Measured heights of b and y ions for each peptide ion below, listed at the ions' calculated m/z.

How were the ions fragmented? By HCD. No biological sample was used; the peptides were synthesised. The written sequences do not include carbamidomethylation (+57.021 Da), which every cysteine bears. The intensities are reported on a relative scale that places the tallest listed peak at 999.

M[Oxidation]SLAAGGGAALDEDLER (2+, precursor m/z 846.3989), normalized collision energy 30
  (175.119) 68 <y1>
  (235.075) 410 <b2>
  (348.159) 468 <b3>
  (417.246) 61 <y3>
  (419.196) 242 <b4>
  (490.233) 57 <b5>
  (661.315) 144 <y5>
  (776.342) 70 <y6>
  (889.426) 96 <y7>
  (960.463) 230 <y8>
  (1031.500) 61 <y9>
  (1088.522) 242 <y10>
  (1145.543) 340 <y11>
  (1202.565) 999 <y12>
  (1273.602) 666 <y13>
  (1344.639) 339 <y14>
  (1457.723) 86 <y15>

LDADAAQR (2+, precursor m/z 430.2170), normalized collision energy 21
  (175.119) 48 <y1>
  (229.118) 696 <b2>
  (300.155) 97 <b3>
  (303.178) 50 <y2>
  (316.162) 36 <y6++>
  (373.675) 13 <y7++>
  (374.215) 156 <y3>
  (415.182) 70 <b4>
  (445.252) 312 <y4>
  (486.219) 25 <b5>
  (557.257) 8 <b6>
  (560.279) 343 <y5>
  (631.316) 999 <y6>
  (746.343) 572 <y7>

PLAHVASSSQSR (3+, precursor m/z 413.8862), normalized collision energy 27
  (175.119) 125 <y1>
  (259.658) 517 <b5++>
  (262.151) 122 <y2>
  (295.176) 418 <b6++>
  (326.156) 85 <y6++>
  (338.692) 121 <b7++>
  (390.210) 126 <y3>
  (419.240) 966 <b4>
  (477.242) 370 <y4>
  (479.739) 147 <y9++>
  (515.257) 142 <y10++>
  (518.309) 92 <b5>
  (564.274) 394 <y5>
  (571.799) 282 <y11++>
  (589.346) 87 <b6>
  (651.306) 999 <y6>
  (722.343) 756 <y7>
  (821.411) 91 <y8>

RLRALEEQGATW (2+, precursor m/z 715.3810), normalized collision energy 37
  (205.097) 999 <y1>
  (306.145) 914 <y2>
  (370.232) 310 <b6++>
  (434.754) 634 <b7++>
  (498.783) 317 <b8++>
  (527.294) 831 <b9++>
  (562.812) 397 <b10++>
  (613.336) 288 <b11++>
  (739.457) 103 <b6>
  (1273.654) 122 <y11>

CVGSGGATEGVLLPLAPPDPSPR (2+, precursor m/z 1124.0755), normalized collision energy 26
  (175.119) 5 <y1>
  (260.106) 35 <b2>
  (272.172) 18 <y2>
  (317.128) 18 <b3>
  (404.160) 14 <b4>
  (456.257) 472 <y4>
  (589.240) 44 <b7>
  (668.336) 28 <y6>
  (690.288) 24 <b8>
  (765.389) 999 <y7>
  (819.330) 45 <b9>
  (836.426) 144 <y8>
  (876.352) 29 <b10>
  (949.510) 19 <y9>
  (975.420) 102 <b11>
  (994.526) 10 <y21++>
  (1046.563) 975 <y10>
  (1088.504) 128 <b12>
  (1159.647) 166 <y11>
  (1201.588) 223 <b13>
  (1272.731) 214 <y12>
  (1371.799) 31 <y13>
  (1411.725) 28 <b15>
  (1428.821) 142 <y14>
  (1482.762) 96 <b16>
  (1557.864) 52 <y15>
  (1658.911) 62 <y16>
  (1786.970) 15 <y18>

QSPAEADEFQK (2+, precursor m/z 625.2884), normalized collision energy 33
  (147.113) 542 <y1>
  (216.098) 370 <b2>
  (275.171) 170 <y2>
  (369.177) 90 <y6++>
  (422.240) 179 <y3>
  (517.743) 999 <y9++>
  (551.282) 252 <y4>
  (561.259) 75 <y10++>
  (666.309) 287 <y5>
  (737.346) 492 <y6>
  (866.389) 451 <y7>
  (937.426) 347 <y8>
  (1034.479) 715 <y9>

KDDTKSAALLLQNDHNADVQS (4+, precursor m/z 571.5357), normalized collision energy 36
  (106.050) 999 <y1>
  (234.108) 137 <y2>
  (338.169) 13 <b6++>
  (359.156) 169 <b3>
  (373.688) 38 <b7++>
  (409.206) 120 <b8++>
  (460.204) 73 <b4>
  (465.748) 541 <b9++>
  (505.267) 14 <b14+++>
  (522.290) 537 <b10++>
  (550.953) 33 <b15+++>
  (578.832) 129 <b11++>
  (588.299) 194 <b5>
  (588.967) 64 <b16+++>
  (612.646) 43 <b17+++>
  (642.329) 17 <y18+++>
  (642.862) 38 <b12++>
  (650.989) 235 <b18+++>
  (675.331) 67 <b6>
  (746.368) 83 <b7>
  (757.396) 20 <b14++>
  (817.405) 116 <b8>
  (825.926) 31 <b15++>
  (882.947) 23 <b16++>
  (918.466) 31 <b17++>
  (930.489) 195 <b9>
  (975.979) 478 <b18++>
  (1025.514) 41 <b19++>
  (1043.573) 139 <b10>
  (1156.657) 28 <b11>

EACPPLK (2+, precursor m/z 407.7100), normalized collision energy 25
  (147.113) 55 <y1>
  (201.087) 15 <b2>
  (227.655) 5 <y4++>
  (260.197) 30 <y2>
  (307.670) 107 <y5++>
  (343.189) 13 <y6++>
  (357.250) 161 <y3>
  (361.118) 9 <b3>
  (454.302) 999 <y4>
  (614.333) 127 <y5>
  (685.370) 22 <y6>

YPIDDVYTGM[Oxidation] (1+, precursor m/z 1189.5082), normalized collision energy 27
  (166.053) 70 <y1>
  (223.075) 110 <y2>
  (261.123) 102 <b2>
  (324.122) 183 <y3>
  (374.207) 77 <b3>
  (487.186) 247 <y4>
  (489.234) 175 <b4>
  (586.254) 266 <y5>
  (604.261) 397 <b5>
  (701.281) 33 <y6>
  (703.330) 999 <b6>
  (816.308) 31 <y7>
  (866.393) 361 <b7>
  (967.441) 156 <b8>
  (1024.462) 112 <b9>
  (1026.445) 91 <y9>

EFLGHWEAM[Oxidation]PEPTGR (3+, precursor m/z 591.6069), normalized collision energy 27
  (175.119) 10 <y1>
  (215.624) 37 <y4++>
  (277.118) 53 <b2>
  (328.672) 205 <y6++>
  (333.188) 8 <y3>
  (390.202) 8 <b3>
  (402.189) 48 <y7++>
  (430.241) 700 <y4>
  (485.725) 56 <b8++>
  (584.283) 17 <b5>
  (656.336) 999 <y6>
  (663.798) 8 <y11++>
  (672.290) 7 <b11++>
  (692.309) 30 <y12++>
  (748.851) 72 <y13++>
  (770.362) 23 <b6>
  (803.372) 22 <y7>
  (822.385) 8 <y14++>
  (874.409) 9 <y8>
  (899.405) 35 <b7>
  (970.442) 162 <b8>
  (1117.477) 102 <b9>

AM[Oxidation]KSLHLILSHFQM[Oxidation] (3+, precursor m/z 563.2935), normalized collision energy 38
  (166.053) 999 <y1>
  (219.080) 270 <b2>
  (294.112) 322 <y2>
  (342.679) 674 <b6++>
  (347.175) 47 <b3>
  (399.221) 326 <b7++>
  (434.207) 56 <b4>
  (441.180) 285 <y3>
  (455.763) 66 <b8++>
  (512.305) 50 <b9++>
  (578.239) 322 <y4>
  (624.350) 91 <b11++>
  (665.271) 330 <y5>
  (671.353) 63 <y11++>
  (684.350) 420 <b6>
  (735.400) 54 <y12++>
  (778.355) 524 <y6>
  (797.434) 155 <b7>
  (891.439) 375 <y7>
  (910.518) 71 <b8>
  (1004.523) 145 <y8>
  (1110.634) 87 <b10>